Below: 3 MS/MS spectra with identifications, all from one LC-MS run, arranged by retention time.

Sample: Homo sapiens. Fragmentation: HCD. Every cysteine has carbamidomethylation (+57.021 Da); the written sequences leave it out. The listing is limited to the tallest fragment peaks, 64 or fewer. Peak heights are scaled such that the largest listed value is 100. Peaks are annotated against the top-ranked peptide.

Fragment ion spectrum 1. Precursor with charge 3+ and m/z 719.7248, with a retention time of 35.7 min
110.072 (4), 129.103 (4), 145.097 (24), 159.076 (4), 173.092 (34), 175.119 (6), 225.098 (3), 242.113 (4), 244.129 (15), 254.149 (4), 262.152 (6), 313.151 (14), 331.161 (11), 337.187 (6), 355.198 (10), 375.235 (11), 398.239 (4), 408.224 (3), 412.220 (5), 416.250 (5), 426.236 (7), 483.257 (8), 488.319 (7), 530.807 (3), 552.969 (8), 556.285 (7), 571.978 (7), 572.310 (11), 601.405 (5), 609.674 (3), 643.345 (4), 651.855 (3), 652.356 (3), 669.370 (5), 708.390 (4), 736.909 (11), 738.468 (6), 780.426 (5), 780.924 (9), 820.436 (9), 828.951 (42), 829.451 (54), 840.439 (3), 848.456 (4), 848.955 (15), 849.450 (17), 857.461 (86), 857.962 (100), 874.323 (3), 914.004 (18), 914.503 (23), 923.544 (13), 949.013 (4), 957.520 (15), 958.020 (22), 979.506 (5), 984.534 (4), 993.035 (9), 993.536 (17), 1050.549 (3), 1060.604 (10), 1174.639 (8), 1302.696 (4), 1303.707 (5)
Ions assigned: 110.072 immonium H, 145.097 a2+, 159.076 internal AS, 173.092 b2+, 175.119 y1+, 242.113 internal GPS, 244.129 b3+, 262.152 y2+, 313.151 b4-H2O+, 331.161 b4+, 355.198 internal SLGP, 375.235 y3+, 426.236 b5-H2O+, 483.257 b6-H2O+, 488.319 y4+, 530.807 y9++, 601.405 y5+, 643.345 y11-NH3++, 651.855 y11++, 652.356 y11++ 13C, 736.909 y13++, 738.468 y6+, 780.426 y14++, 780.924 y14++ 13C, 820.436 y15-NH3++, 828.951 y15++, 829.451 y15++ 13C, 848.456 y16-H2O++, 848.955 y16-NH3++, 849.450 y16-NH3++ 13C, 857.461 y16++, 857.962 y16++ 13C, 914.004 y17++, 914.503 y17++ 13C, 923.544 y8+, 949.013 y18-NH3++, 957.520 y18++, 958.020 y18++ 13C, 993.035 y19++, 993.536 y19++ 13C, 1060.604 y9+, 1174.639 y10+, 1302.696 y11+, 1303.707 y11+ 13C
ID: TAASLGPSGLQNHGQHLILSR
Estimated confidence: confident, 99%
Bonds covered: 17 of 20
Source protein: Ligand-dependent corepressor (LCOR, Q96JN0)
Residues: 171-191

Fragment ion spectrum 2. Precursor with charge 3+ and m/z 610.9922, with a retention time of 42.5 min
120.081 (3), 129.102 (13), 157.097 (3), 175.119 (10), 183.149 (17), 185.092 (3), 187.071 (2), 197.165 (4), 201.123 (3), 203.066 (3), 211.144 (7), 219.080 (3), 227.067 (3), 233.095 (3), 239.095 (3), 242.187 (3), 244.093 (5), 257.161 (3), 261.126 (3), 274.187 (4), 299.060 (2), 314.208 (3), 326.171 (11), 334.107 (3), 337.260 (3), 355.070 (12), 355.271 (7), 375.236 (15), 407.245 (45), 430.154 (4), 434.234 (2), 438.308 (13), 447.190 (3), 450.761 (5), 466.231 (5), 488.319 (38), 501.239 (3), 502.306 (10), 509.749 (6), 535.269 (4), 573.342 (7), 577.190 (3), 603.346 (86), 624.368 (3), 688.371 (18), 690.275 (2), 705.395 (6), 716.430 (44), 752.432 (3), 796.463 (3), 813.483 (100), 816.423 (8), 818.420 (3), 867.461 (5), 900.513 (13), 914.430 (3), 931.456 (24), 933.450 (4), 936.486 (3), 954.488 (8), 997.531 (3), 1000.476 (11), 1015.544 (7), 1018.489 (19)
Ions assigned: 157.097 internal SP-CO, 175.119 y1+, 183.149 internal PL-CO, 185.092 internal SP, 187.071 internal AD, 201.123 internal TV, 203.066 internal DS, 211.144 internal PL, 219.080 internal M[Oxidation]A, 242.187 b2+, 244.093 internal DQ, 257.161 y2-NH3+, 261.126 internal LM[Oxidation], 274.187 y2+, 314.208 internal LTV, 326.171 internal PLD, 334.107 internal M[Oxidation]AD, 337.260 b3-H2O+, 355.271 b3+, 375.236 y3+, 407.245 y7++, 430.154 internal ADQD, 438.308 b4-CH4SO+, 447.190 internal LM[Oxidation]AD, 450.761 y8++, 466.231 b8++, 488.319 y4+, 501.239 b9-NH3++, 502.306 b4+, 509.749 b9++, 573.342 b5+, 603.346 y5+, 624.368 b6-CH4SO+, 688.371 b6+, 716.430 y6+, 752.432 b7-CH4SO+, 796.463 y7-NH3+, 813.483 y7+, 816.423 b7+, 867.461 b8-CH4SO+, 900.513 y8+, 914.430 b8-NH3+, 931.456 b8+, 954.488 b9-CH4SO+, 997.531 y9-H2O+, 1000.476 b9-H2O+, 1015.544 y9+, 1018.489 b9+
ID: KLLM[Oxidation]ADQDSPLDLTVR
Estimated confidence: confident, 99%
Bonds covered: 14 of 15
Source protein: Ligand-dependent corepressor (LCOR, Q96JN0)
Residues: 55-70

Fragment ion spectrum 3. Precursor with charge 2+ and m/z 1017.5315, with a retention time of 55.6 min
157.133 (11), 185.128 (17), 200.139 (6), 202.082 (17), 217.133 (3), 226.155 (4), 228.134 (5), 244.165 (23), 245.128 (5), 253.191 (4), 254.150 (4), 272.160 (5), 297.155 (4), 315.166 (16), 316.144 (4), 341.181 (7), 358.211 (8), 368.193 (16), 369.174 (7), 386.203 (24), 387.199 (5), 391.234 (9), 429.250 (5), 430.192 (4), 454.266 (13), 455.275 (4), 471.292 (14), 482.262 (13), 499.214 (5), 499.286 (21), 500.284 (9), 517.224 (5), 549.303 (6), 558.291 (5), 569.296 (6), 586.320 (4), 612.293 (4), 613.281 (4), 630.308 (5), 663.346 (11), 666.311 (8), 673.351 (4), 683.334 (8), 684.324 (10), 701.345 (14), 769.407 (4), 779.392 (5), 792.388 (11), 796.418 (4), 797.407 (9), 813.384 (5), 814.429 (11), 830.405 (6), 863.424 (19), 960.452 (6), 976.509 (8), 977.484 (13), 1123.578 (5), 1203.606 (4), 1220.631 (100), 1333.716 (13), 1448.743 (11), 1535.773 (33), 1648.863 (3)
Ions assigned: 157.133 a2+, 185.128 b2+, 200.139 internal NI-CO, 202.082 internal SN, 217.133 internal PF-CO, 226.155 y2-H2O+, 228.134 internal NI, 244.165 y2+, 245.128 internal PF, 254.150 b3-H2O+, 272.160 b3+, 297.155 internal LSN-H2O, 315.166 internal LSN, 358.211 a4+, 368.193 b4-H2O+, 369.174 b4-NH3+, 386.203 b4+, 391.234 y3+, 429.250 internal PFLA, 430.192 internal NISD, 471.292 a5+, 482.262 b5-NH3+, 499.286 b5+, 549.303 y5+, 558.291 internal PFLAE, 569.296 b6-NH3+, 586.320 b6+, 663.346 y6+, 673.351 a7+, 683.334 b7-H2O+, 684.324 b7-NH3+, 701.345 b7+, 792.388 y7+, 796.418 b8-H2O+, 797.407 b8-NH3+, 814.429 b8+, 863.424 y8+, 976.509 y9+, 1123.578 y10+, 1203.606 y11-NH3+, 1220.631 y11+, 1333.716 y12+, 1448.743 y13+, 1535.773 y14+, 1648.863 y15+
ID: ALSNISDLPFLAENSAFPK
Estimated confidence: confident, 99%
Bonds covered: 15 of 18
Source protein: Ligand-dependent corepressor (LCOR, Q96JN0)
Residues: 214-232